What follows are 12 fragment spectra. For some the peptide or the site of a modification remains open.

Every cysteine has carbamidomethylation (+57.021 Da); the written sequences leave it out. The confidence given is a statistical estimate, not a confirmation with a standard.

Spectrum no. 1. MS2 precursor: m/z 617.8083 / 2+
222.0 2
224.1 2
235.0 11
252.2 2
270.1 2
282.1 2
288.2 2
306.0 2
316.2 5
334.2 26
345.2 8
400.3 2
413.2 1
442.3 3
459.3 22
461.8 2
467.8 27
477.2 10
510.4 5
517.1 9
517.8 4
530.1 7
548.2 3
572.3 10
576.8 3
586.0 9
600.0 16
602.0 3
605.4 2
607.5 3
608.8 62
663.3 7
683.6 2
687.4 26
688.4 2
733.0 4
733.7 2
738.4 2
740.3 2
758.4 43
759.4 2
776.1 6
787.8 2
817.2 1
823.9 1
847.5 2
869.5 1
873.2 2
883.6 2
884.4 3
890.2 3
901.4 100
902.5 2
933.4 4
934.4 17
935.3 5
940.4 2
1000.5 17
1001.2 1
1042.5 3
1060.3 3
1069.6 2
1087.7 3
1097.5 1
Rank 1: M[+15.9949]SVE[+14.0157]ADINGLR, very likely
Molecular formula: C50H87N15O19S | Calculated monoisotopic mass: 1233.6023 Da | Bonds covered: 9 of 10
Fragment matches:
288.2 y2+
345.2 y3+
459.3 y4+
572.3 y5+
687.4 y6+
758.4 y7+
901.4 y8+
1000.5 y9+
1087.7 y10+
235.0 b2+
334.2 b3+
477.2 b4+
548.2 b5+
663.3 b6+
270.1 y2-H2O+
740.3 y7-H2O+
884.4 y8-NH3+
316.2 b3-H2O+
530.1 b5-H2O+
1042.5 b10-H2O+
608.8 p-H2O++
688.4 y6+ iso1
759.4 y7+ iso1
902.5 y8+ iso1

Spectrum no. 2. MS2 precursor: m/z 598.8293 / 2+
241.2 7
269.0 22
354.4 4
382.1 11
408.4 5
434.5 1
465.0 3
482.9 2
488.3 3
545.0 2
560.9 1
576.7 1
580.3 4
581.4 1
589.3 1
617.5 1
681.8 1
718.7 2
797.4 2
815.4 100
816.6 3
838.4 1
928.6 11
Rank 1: [+26.0157]-ELIPTEEALR, very likely
Calculated monoisotopic mass: 1195.6449 Da | Bonds covered: 5 of 9
Fragment matches:
488.3 y4+
815.4 y7+
408.4 y7++
928.6 y8+
465.0 y8++
269.0 b2+
382.1 b3+
580.3 b5+
838.4 b7+
241.2 a2+
354.4 a3+
581.4 b5+ iso1
816.6 y7+ iso1

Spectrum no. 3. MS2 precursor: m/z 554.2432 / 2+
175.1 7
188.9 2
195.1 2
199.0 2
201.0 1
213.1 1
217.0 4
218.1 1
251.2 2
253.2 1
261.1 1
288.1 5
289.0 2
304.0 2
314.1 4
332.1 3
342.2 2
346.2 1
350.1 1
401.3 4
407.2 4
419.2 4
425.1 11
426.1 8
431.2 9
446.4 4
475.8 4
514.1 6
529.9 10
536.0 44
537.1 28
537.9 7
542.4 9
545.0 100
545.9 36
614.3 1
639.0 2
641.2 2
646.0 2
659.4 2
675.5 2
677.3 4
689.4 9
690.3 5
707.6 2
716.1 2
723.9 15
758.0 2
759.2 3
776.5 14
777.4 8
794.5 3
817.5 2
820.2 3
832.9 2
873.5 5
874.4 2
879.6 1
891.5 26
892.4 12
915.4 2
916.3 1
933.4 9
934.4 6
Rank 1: DTDSEEE[+14.0157]IR, very likely
Molecular formula: C43H70N12O22 | Calculated monoisotopic mass: 1106.4728 Da | Bonds covered: 6 of 8
Fragment matches:
175.1 y1+
288.1 y2+
431.2 y3+
689.4 y5+
776.5 y6+
891.5 y7+
446.4 y7++
217.0 b2+
332.1 b3+
419.2 b4+
677.3 b6+
820.2 b7+
933.4 b8+
542.4 y4-H2O+
873.5 y7-H2O+
199.0 b2-H2O+
314.1 b3-H2O+
401.3 b4-H2O+
659.4 b6-H2O+
545.0 p-H2O++
690.3 y5+ iso1
777.4 y6+ iso1
892.4 y7+ iso1
934.4 b8+ iso1

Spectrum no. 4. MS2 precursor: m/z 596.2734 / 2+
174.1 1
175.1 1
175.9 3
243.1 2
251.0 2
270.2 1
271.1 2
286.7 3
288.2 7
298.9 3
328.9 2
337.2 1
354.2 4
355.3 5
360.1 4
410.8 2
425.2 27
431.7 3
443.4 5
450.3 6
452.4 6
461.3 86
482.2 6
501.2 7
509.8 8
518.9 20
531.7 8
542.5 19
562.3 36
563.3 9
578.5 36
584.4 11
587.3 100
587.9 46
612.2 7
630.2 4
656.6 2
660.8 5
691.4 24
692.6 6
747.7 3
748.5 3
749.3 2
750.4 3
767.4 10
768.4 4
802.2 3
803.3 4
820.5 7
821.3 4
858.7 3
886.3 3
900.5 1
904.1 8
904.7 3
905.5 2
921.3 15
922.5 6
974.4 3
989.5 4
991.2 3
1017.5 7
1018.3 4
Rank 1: [+26.0157]-EDTEEHHLR, very likely
Calculated monoisotopic mass: 1190.5316 Da | Bonds covered: 8 of 8
Fragment matches:
288.2 y2+
425.2 y3+
562.3 y4+
691.4 y5+
820.5 y6+
921.3 y7+
461.3 y7++
518.9 y8++
501.2 b4+
630.2 b5+
767.4 b6+
1017.5 b8+
270.2 y2-H2O+
803.3 y6-NH3+
354.2 b3-H2O+
612.2 b5-H2O+
886.3 b7-H2O+
243.1 a2+
587.3 p-H2O++
563.3 y4+ iso1
768.4 b6+ iso1
922.5 y7+ iso1

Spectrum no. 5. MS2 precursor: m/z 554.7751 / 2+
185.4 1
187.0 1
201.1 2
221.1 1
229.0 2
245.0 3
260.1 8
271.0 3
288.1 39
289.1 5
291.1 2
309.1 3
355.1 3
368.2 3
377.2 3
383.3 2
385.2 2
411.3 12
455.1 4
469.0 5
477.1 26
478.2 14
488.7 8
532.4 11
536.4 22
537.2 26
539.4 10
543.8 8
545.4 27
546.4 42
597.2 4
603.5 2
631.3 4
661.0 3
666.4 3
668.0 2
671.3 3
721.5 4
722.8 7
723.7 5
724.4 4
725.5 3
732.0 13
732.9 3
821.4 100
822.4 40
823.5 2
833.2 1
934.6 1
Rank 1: [+26.0157]-FNPFVTSDR, very likely
Calculated monoisotopic mass: 1107.5349 Da | Bonds covered: 5 of 8
Fragment matches:
377.2 y3+
478.2 y4+
724.4 y6+
821.4 y7+
411.3 y7++
288.1 b2+
385.2 b3+
532.4 b4+
631.3 b5+
271.0 b2-NH3+
368.2 b3-NH3+
260.1 a2+
822.4 y7+ iso1

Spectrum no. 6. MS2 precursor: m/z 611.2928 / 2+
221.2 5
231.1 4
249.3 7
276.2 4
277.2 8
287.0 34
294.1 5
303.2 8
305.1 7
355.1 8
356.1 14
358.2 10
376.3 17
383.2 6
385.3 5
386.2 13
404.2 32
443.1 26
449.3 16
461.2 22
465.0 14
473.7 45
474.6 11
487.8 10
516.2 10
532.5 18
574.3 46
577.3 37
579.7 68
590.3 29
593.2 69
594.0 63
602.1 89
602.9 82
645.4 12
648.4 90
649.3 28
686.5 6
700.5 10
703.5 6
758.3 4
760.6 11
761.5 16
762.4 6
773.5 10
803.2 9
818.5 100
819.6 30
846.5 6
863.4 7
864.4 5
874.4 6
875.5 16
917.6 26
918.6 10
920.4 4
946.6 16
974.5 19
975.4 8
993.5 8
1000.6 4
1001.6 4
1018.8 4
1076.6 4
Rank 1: [+42.0106]-DM[+15.9949]VGIAQTGSGK, likely
Fragment matches:
449.3 y5+
577.3 y6+
648.4 y7+
761.5 y8+
818.5 y9+
917.6 y10+
305.1 b2+
404.2 b3+
461.2 b4+
574.3 b5+
645.4 b6+
773.5 b7+
874.4 b8+
287.0 b2-H2O+
386.2 b3-H2O+
443.1 b4-H2O+
1000.6 b10-H2O+
1001.6 b10-NH3+
277.2 a2+
376.3 a3+
846.5 a8+
602.1 p-H2O++
649.3 y7+ iso1
762.4 y8+ iso1
819.6 y9+ iso1
918.6 y10+ iso1

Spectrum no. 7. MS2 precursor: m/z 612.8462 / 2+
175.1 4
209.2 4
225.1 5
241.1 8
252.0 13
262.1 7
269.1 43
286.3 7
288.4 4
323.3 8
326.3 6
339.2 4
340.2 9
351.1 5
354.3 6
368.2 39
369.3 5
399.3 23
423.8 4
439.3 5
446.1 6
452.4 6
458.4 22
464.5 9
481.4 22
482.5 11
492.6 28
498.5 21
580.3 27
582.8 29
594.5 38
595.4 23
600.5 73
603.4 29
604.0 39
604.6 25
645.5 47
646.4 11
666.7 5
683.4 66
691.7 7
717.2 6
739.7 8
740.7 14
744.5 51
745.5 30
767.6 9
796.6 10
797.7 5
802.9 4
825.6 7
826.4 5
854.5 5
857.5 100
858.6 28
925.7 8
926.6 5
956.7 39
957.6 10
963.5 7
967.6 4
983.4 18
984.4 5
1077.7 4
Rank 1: [+26.0157]-NQVLVFVHSR, toss-up
Fragment matches:
175.1 y1+
262.1 y2+
399.3 y3+
498.5 y4+
645.5 y5+
323.3 y5++
744.5 y6+
857.5 y7+
956.7 y8+
269.1 b2+
368.2 b3+
481.4 b4+
580.3 b5+
963.5 b8+
252.0 b2-NH3+
464.5 b4-NH3+
241.1 a2+
340.2 a3+
604.0 p-H2O++
369.3 b3+ iso1
646.4 y5+ iso1
745.5 y6+ iso1
858.6 y7+ iso1
957.6 y8+ iso1

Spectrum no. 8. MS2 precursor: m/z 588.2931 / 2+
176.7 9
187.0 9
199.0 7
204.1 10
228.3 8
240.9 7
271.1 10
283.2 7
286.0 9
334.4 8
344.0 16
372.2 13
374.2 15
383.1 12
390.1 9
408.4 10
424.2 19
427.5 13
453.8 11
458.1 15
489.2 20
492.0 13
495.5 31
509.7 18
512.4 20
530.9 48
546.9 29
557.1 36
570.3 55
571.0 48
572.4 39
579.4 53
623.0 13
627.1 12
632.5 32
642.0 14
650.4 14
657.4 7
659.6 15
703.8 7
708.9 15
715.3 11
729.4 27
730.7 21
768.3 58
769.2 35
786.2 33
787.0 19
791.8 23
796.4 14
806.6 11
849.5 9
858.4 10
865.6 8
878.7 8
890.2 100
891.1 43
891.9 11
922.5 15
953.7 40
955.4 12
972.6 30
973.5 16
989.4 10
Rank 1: DAVE[+14.0157]DLESVGK, very likely
Molecular formula: C49H82N12O21 | Calculated monoisotopic mass: 1174.5717 Da | Bonds covered: 8 of 10
Fragment matches:
204.1 y2+
390.1 y4+
632.5 y6+
374.2 y7++
890.2 y8+
989.4 y9+
495.5 y9++
530.9 y10++
187.0 b2+
286.0 b3+
657.4 b6+
786.2 b7+
972.6 b9+
372.2 y4-H2O+
729.4 y7-H2O+
768.3 b7-H2O+
579.4 p-H2O++
769.2 b7-H2O+ iso1
787.0 b7+ iso1
891.1 y8+ iso1
973.5 b9+ iso1

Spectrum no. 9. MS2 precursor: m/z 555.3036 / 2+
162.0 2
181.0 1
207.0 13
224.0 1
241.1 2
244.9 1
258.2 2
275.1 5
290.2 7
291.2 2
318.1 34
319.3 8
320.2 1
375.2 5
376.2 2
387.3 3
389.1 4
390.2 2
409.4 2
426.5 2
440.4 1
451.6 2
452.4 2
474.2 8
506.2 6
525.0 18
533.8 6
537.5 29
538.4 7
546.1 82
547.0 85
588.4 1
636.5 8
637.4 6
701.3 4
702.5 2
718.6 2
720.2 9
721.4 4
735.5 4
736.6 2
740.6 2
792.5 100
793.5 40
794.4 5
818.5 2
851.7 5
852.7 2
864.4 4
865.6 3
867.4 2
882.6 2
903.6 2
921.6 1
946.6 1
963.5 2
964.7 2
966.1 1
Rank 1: [+26.0157]-YQGVNLYVK, very likely
Calculated monoisotopic mass: 1108.5917 Da | Bonds covered: 6 of 8
Fragment matches:
636.5 y5+
735.5 y6+
792.5 y7+
318.1 b2+
375.2 b3+
474.2 b4+
701.3 b6+
864.4 b7+
963.5 b8+
162.0 a1+
290.2 a2+
546.1 p-H2O++
702.5 b6+ iso1
736.6 y6+ iso1
793.5 y7+ iso1

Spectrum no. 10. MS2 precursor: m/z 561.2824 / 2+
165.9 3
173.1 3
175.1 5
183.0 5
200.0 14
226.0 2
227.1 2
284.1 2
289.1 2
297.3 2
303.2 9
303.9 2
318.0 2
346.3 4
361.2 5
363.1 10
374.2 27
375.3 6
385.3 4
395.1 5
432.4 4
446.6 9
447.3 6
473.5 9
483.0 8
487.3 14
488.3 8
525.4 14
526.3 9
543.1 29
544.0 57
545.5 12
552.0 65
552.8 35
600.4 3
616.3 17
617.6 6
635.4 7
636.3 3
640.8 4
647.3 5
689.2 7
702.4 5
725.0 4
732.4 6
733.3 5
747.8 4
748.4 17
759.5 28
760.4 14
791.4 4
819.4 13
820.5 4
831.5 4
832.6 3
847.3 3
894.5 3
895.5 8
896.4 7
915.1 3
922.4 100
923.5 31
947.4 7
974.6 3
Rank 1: AQYE[+14.0157]EIAQR, very likely
Molecular formula: C48H76N14O17 | Calculated monoisotopic mass: 1120.5513 Da | Bonds covered: 7 of 8
Fragment matches:
175.1 y1+
303.2 y2+
374.2 y3+
487.3 y4+
616.3 y5+
759.5 y6+
922.4 y7+
200.0 b2+
363.1 b3+
748.4 b6+
819.4 b7+
947.4 b8+
183.0 b2-NH3+
346.3 b3-NH3+
791.4 a7+
552.0 p-H2O++
375.3 y3+ iso1
760.4 y6+ iso1
820.5 b7+ iso1
923.5 y7+ iso1

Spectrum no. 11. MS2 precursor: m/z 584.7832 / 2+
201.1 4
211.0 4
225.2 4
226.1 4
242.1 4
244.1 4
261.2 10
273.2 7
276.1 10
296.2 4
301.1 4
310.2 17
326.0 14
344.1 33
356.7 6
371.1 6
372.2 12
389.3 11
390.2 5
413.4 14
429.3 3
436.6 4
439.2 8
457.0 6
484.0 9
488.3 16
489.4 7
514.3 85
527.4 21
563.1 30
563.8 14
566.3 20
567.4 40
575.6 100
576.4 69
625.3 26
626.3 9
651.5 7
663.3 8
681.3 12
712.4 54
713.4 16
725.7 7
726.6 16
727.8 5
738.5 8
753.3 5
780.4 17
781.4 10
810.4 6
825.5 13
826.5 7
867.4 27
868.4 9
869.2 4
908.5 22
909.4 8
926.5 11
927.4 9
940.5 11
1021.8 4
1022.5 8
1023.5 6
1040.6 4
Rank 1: [+26.0157]-DSDLSHVQNK, likely
Fragment matches:
261.2 y2+
389.3 y3+
488.3 y4+
625.3 y5+
712.4 y6+
356.7 y6++
825.5 y7+
413.4 y7++
940.5 y8+
514.3 y9++
344.1 b3+
681.3 b6+
780.4 b7+
908.5 b8+
1022.5 b9+
244.1 y2-NH3+
371.1 y3-H2O+
372.2 y3-NH3+
211.0 b2-H2O+
326.0 b3-H2O+
439.2 b4-H2O+
663.3 b6-H2O+
201.1 a2+
429.3 a4+
575.6 p-H2O++
626.3 y5+ iso1
713.4 y6+ iso1
781.4 b7+ iso1
826.5 y7+ iso1
909.4 b8+ iso1
1023.5 b9+ iso1

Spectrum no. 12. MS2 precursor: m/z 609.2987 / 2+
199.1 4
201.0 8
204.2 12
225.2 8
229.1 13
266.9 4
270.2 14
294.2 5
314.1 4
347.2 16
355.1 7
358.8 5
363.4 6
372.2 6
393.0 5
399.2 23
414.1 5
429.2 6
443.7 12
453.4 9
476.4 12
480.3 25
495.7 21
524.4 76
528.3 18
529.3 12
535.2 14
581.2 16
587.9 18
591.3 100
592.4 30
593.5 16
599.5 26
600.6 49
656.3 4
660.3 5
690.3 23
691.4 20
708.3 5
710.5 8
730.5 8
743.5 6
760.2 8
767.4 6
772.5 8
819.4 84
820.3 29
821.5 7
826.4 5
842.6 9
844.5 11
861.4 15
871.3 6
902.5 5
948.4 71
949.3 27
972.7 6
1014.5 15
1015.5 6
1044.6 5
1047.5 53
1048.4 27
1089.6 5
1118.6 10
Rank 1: VAVEEVDEE[+14.0157]GK, very likely
Molecular formula: C51H84N12O22 | Calculated monoisotopic mass: 1216.5823 Da | Bonds covered: 9 of 10
Fragment matches:
204.2 y2+
347.2 y3+
476.4 y4+
591.3 y5+
690.3 y6+
819.4 y7+
948.4 y8+
1047.5 y9+
524.4 y9++
1118.6 y10+
270.2 b3+
399.2 b4+
528.3 b5+
871.3 b8+
1014.5 b9+
600.6 p-H2O++
592.4 y5+ iso1
820.3 y7+ iso1
949.3 y8+ iso1
1015.5 b9+ iso1
1048.4 y9+ iso1

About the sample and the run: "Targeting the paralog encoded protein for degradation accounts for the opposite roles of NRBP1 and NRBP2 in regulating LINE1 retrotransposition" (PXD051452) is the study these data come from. Organism: Homo sapiens. CHAPS lysis, anti-NRBP1/2 or IgG immunoprecipitation on Protein G Dynabeads, 4–12% Bis-Tris gel, in-gel trypsin digestion; nanoLC C18 on LTQ Orbitrap XL (TOP5) or Orbitrap Elite (TOP25), data-dependent acquisition. The protease here was trypsin. Fragment tolerance: 0.5 m/z.